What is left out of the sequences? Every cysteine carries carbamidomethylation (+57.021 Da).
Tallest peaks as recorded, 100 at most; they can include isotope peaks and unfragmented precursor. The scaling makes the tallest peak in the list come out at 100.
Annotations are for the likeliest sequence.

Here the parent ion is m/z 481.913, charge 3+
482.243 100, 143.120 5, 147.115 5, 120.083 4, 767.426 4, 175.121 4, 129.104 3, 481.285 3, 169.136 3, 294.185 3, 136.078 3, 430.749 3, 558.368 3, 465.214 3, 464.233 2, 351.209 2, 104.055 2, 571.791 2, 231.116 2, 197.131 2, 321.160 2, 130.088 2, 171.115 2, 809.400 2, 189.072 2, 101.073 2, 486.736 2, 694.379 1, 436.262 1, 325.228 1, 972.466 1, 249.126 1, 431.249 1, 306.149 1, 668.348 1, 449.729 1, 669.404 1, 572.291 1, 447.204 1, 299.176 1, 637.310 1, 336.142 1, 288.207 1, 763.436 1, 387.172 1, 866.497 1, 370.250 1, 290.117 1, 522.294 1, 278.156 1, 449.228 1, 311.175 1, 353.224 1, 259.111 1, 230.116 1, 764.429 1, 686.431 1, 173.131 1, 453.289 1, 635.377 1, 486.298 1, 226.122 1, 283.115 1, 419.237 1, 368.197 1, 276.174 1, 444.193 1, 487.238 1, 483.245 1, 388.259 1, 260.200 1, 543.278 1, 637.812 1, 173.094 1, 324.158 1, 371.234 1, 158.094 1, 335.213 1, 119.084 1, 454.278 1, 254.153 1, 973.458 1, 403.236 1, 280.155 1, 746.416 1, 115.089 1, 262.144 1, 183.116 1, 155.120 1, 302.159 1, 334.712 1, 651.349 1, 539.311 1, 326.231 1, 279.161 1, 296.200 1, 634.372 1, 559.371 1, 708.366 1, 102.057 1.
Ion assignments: 143.120 is a2; 175.121 is y1; 136.078 is imm. Y; 104.055 is imm. M; 571.791 is y9²⁺; 171.115 is b2; 809.400 is y6; 486.736 is y7²⁺; 694.379 is y5; 972.466 is y7; 572.291 is y9²⁺ iso1; 637.310 is y10²⁺; 487.238 is y7²⁺ iso1; 543.278 is y8²⁺; 637.812 is y10²⁺ iso1; 158.094 is y1-NH3; 302.159 is b3
Putative peptide: GLMGLYDNYNKR
ID confidence: 0.99
Modifications: none
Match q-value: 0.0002
Source protein: Peptide chain release factor 3 (prfC, A0AAW9K0V8)
Species: Carnobacterium maltaromaticum
Neutral mass: 1442.717 Da
Order taken from the database: G1-L2, N8-K11

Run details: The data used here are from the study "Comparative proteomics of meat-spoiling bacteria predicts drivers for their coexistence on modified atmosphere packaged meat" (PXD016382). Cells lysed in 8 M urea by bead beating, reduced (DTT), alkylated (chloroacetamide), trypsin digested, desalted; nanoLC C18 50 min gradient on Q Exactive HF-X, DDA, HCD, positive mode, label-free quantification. Conditions of this sample: material: bacterial cells; medium: meat simulation medium; time: exponential growth phase. The peptides come from proteins digested with trypsin. Instrument: Q Exactive HF-X, HCD.